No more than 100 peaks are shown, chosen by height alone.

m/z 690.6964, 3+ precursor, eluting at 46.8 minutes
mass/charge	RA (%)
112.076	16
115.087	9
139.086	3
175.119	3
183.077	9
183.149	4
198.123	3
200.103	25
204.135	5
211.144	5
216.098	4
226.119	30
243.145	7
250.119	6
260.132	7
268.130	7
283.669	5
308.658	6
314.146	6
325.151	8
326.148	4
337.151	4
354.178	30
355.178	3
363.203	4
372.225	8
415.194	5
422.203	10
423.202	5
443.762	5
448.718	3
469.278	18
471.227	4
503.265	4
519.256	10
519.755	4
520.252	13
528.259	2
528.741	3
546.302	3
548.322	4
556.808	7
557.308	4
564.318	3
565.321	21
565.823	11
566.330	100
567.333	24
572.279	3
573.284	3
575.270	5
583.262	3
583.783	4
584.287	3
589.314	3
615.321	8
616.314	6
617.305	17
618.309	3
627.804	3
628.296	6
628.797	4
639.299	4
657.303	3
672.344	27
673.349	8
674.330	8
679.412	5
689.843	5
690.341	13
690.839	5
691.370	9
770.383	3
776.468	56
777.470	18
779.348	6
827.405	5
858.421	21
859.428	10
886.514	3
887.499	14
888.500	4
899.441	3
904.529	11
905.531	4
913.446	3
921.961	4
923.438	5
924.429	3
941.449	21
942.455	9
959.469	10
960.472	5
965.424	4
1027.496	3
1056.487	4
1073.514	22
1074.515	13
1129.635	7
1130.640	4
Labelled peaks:
204.135 → y2 +GK
372.225 → y4 +PA
469.278 → y5 +P
566.330 → y6 +P
283.669 → y6++
679.412 → y7 +L
776.468 → y8 +P
904.529 → y9 +Q
1129.635 → y11 +PQ
565.321 → y11++
268.130 → b2 +[+42.0106]-PQ
325.151 → b3 +G
422.203 → b4 +P
519.256 → b5 +P
616.314 → b6 +P
770.383 → b8 +PG
827.405 → b9 +G
941.449 → b10 +N
887.499 → y9-NH3
556.808 → y11-NH3++
250.119 → b2-H2O
923.438 → b10-H2O
924.429 → b10-NH3
112.076 → a1
183.149 → internal PL-CO
198.123 → internal PQ-CO
211.144 → internal PL
226.119 → internal PQ
326.148 → internal PGGN
354.178 → internal PQQ
363.203 → internal PPPA
423.202 → internal PPGGN
503.265 → internal PPPPGG
520.252 → internal PPPGGN
564.318 → internal PQQPL
355.178 → internal PQQ isotope
557.308 → y11-NH3++ isotope
565.823 → y11++ isotope
567.333 → y6 isotope
777.470 → y8 isotope
888.500 → y9-NH3 isotope
905.531 → y9 isotope
942.455 → b10 isotope
1130.640 → y11 isotope
First choice: [+42.0106]-PQGPPPPGGNPQQPLPPPAGK (near certain, 99%)
Modified residues: acetylation on the N-terminus; Calculated monoisotopic mass: 2069.0694 Da; Error: -1.0 ppm; Explained intensity: 59%; Species: Homo sapiens; Measured neutral mass: 2069.067 Da; Stretches of unproven order: P1-Q2, P7-G8, P11-Q12, P18-A19, G20-K21

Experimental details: Species: Homo sapiens. Protein digestion was performed with trypsin. The peptide ions were fragmented by HCD.